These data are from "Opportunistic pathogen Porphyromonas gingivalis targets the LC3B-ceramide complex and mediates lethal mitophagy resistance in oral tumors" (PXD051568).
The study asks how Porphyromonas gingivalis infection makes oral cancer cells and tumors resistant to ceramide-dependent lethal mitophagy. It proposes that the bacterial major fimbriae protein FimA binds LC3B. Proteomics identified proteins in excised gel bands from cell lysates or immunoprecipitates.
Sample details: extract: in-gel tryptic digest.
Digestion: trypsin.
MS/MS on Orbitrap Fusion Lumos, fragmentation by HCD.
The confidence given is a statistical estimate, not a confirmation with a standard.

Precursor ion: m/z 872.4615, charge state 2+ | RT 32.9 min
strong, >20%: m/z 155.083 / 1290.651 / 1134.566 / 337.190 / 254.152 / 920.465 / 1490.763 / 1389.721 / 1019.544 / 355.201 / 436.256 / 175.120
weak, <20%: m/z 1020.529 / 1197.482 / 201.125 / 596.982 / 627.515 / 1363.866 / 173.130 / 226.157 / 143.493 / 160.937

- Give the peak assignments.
  175.12 [y1], 920.47 [y7], 1019.54 [y8], 1134.57 [y9], 1290.65 [y10], 1389.72 [y11], 1490.76 [y12], 155.08 [b2], 254.15 [b3], 355.20 [b4], 337.19 [b4-18], 436.26 [b5-18], 226.16 [a3], 173.13 [int(VT-28)], 201.13 [int(VT)]

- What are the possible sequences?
  PGVTVK(fo)DVNQQEFVR
Chance of being right: 90%

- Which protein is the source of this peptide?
  Small ribosomal subunit protein eS19 (RPS19, P39019, Homo sapiens), residues 2 to 16.